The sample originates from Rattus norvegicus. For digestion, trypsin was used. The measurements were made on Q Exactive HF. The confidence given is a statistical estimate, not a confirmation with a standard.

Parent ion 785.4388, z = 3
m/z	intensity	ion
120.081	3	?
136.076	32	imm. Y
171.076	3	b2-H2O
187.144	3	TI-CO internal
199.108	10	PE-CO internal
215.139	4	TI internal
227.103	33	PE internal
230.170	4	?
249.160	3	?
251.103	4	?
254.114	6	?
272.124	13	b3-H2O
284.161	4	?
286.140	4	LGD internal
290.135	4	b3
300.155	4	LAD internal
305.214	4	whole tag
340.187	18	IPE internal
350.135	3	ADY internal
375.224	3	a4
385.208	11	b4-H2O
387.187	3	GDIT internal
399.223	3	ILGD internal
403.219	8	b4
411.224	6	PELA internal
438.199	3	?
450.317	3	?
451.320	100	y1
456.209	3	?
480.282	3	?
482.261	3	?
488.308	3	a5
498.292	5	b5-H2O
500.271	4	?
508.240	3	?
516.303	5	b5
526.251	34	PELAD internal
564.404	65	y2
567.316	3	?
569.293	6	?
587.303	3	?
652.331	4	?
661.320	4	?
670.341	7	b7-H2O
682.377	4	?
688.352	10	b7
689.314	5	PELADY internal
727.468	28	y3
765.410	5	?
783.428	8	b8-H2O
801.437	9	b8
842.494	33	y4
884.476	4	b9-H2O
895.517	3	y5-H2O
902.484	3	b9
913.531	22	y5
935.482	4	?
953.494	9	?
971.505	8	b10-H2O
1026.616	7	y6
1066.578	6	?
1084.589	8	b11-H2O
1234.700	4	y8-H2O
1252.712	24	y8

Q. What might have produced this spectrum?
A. TSTILGDITSIPELADYIK(+304.21) - 99%

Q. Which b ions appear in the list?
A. b3, b4, b5, b7, b8 and b9.

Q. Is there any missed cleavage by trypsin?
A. No missed cleavages.

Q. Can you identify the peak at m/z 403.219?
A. At m/z 403.219 the ion is b4, which denotes the first 4 residues (TSTI), charge 1+.

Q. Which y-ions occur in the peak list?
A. y1, y2, y3, y4, y5, y6 and y8.